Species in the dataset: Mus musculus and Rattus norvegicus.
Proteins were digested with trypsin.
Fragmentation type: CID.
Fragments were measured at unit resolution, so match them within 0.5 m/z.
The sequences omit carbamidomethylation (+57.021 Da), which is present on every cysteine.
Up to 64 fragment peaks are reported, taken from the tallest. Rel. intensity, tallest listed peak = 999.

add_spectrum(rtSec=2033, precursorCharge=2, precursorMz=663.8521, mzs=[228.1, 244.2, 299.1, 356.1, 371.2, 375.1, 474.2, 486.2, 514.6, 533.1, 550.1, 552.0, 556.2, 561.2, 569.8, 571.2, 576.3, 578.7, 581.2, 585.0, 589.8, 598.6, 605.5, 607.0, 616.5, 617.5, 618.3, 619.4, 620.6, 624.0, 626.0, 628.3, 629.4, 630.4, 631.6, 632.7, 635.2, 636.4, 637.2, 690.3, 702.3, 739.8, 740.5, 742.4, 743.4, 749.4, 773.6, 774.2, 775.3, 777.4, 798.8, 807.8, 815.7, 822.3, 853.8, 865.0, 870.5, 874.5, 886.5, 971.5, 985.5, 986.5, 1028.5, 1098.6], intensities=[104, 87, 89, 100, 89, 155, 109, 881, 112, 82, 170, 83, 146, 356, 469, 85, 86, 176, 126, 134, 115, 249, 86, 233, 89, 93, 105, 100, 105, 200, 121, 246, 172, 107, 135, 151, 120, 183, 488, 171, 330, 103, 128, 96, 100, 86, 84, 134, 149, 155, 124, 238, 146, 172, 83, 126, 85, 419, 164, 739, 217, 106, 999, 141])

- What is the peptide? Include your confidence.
  IGQGPPSESVVTR
Conf.: 99%

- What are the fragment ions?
  1028.5	y10
486.2	y9^2
971.5	y9
637.2	b7
569.8	y11-H2O^2
874.5	y8
561.2	y5
578.7	y11^2
690.3	y6
375.1	y3
777.4	y7
474.2	y4
356.1	b4
299.1	b3

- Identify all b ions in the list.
  b3, b4 and b7.

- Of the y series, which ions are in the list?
  y3, y4, y5, y6, y7, y8, y9, y10 and y11.

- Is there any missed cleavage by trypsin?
  No missed cleavages.

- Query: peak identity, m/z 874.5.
  At m/z 874.5: y8, corresponding to the last 8 residues (PSESVVTR), charge 1+.